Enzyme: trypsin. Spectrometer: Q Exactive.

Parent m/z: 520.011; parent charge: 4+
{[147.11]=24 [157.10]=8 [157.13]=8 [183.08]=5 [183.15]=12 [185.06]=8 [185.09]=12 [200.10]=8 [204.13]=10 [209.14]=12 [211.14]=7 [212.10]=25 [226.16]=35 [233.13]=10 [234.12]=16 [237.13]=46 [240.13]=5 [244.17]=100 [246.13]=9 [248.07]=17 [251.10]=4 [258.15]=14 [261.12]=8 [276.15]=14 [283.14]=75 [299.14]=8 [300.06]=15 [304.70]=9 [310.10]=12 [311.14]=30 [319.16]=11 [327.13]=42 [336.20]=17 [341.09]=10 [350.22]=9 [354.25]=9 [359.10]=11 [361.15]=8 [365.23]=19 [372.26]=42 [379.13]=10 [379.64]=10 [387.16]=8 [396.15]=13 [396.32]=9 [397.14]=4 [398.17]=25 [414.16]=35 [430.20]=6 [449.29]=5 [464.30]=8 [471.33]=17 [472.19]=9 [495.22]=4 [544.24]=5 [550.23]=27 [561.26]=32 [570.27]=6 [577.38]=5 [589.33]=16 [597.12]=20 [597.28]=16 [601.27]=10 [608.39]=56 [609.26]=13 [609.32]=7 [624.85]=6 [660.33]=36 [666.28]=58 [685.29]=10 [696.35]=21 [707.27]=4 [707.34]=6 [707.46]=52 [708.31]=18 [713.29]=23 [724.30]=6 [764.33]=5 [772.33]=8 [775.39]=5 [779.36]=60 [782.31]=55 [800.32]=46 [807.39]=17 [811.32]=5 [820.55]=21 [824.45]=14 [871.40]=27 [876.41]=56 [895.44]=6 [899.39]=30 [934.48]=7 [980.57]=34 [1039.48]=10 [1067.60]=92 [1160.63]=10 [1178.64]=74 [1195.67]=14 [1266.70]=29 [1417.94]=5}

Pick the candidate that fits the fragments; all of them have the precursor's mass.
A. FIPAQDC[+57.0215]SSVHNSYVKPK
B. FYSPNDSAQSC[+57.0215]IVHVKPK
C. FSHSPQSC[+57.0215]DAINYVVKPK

Candidate B: FYSPNDSAQSC[+57.0215]IVHVKPK. In terms of matched b and y ions, the counts are 4 for A, 18 for B and 4 for C.

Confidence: 99%
Fragment annotation:
mz,ion
244.17,y2
1067.60,y9
283.14,a2
1178.64,y10-17
608.39,y5
707.46,y6
372.26,y3
327.13,internal-PND
414.16,internal-SPND
226.16,y2-18
980.57,y8
311.14,b2
1266.70,y11
398.17,b3
147.11,y1
820.55,y7
365.23,internal-HVK
471.33,y4
336.20,internal-VHV
589.33,y10-18^2+
1195.67,y10
609.26,b5
304.70,y5^2+
350.22,internal-IVH
354.25,y3-18
361.15,internal-SC[+57.0215]I
299.14,internal-SPN
464.30,internal-VHVK
624.85,y11-18^2+
724.30,b6
449.29,internal-IVHV
811.32,b7
707.27,b6-17
495.22,b4